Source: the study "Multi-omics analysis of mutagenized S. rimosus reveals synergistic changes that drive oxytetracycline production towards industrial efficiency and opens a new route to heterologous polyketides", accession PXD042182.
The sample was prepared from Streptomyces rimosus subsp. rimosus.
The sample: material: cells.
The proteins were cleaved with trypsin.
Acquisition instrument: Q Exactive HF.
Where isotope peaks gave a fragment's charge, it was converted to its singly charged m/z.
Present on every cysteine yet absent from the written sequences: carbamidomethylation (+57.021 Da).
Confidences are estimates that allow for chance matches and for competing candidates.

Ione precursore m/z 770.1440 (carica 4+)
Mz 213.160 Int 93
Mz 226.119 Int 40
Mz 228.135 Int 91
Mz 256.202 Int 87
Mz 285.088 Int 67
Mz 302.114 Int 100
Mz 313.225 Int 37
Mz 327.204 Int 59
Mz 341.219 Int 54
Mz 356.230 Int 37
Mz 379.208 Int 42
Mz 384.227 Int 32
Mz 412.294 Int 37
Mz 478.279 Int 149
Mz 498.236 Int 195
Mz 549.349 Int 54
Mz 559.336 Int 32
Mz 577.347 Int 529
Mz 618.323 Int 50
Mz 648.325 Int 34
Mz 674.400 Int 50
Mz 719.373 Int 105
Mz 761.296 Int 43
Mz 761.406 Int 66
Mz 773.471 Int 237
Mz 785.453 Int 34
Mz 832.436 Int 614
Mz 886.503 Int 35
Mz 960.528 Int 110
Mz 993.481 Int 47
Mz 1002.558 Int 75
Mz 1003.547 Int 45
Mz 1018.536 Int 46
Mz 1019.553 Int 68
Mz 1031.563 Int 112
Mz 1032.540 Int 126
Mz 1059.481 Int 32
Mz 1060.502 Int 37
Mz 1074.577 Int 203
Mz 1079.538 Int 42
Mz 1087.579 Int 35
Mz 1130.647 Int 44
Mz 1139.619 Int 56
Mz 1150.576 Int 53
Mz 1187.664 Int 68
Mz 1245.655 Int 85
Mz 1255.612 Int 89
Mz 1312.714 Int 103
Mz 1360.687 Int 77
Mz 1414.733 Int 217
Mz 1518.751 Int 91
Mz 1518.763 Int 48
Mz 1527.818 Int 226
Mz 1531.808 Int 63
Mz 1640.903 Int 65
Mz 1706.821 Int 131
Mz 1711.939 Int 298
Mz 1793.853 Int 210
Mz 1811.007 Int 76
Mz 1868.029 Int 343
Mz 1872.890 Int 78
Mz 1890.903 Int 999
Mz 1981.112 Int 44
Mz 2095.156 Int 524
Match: AHGLVVPVWDLPSGMSADDVAKPAAAFAER, confident, 99%
Modifications: none
Explained intensity: 55%
Assigned peaks:
213.160: internal-LV
302.114: internal-WD
379.208: b4
478.279: b5
498.236: internal-PVWD
549.349: a6
559.336: b6-H2O
577.347: b6
674.400: b7
773.471: b8
832.436: y8
960.528: y9
993.481: y20-H2O^2+
1031.563: y10
1074.577: b10
1130.647: y11
1187.664: b11
1245.655: y12
1360.687: y13
1518.751: y15
1706.821: y17
1793.853: y18
1872.890: y19-H2O
1890.903: y19